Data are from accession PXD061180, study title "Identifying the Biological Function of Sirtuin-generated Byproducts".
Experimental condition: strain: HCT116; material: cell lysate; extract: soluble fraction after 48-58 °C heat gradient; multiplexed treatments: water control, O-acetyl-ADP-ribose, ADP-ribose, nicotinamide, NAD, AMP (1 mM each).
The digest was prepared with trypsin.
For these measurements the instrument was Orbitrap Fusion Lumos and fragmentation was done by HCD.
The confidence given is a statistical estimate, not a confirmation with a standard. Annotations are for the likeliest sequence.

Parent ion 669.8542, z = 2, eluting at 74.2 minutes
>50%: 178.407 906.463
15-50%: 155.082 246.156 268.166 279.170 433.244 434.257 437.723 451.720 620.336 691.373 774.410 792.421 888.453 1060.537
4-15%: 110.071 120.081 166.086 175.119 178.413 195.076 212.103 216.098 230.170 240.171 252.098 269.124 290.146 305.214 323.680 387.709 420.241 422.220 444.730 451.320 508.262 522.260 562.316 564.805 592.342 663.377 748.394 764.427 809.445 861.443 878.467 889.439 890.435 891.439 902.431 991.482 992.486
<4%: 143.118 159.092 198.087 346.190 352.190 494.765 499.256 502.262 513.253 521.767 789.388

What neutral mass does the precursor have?
1337.694 Da, i.e. (m/z − 1.00728) × 2.

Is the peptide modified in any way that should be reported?
Yes, it is modified: a TMTpro tag on the N-terminus.

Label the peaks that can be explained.
166.086 (y1); 279.170 (y2); 433.244 (y4); 434.257 (b1); 620.336 (b2); 691.373 (b3); 792.421 (b4); 906.463 (b5); 1060.537 (b7); 774.410 (b4-H2O); 888.453 (b5-H2O); 889.439 (b5-NH3); 592.342 (a2); 663.377 (a3); 764.427 (a4); 878.467 (a5); 155.082 (int PG); 198.087 (int TN-H2O); 212.103 (int NP); 216.098 (int TN); 268.166 (int PGL); 269.124 (int NPG); 120.081 (imm F); 159.092 (imm W); 305.214 (tag ion); 890.435 (b5-NH3 iso1)

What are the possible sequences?
(tmtpro)-EWATNPGLF
Assignment confidence: firm

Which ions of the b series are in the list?
b1, b2, b3, b4, b5 and b7.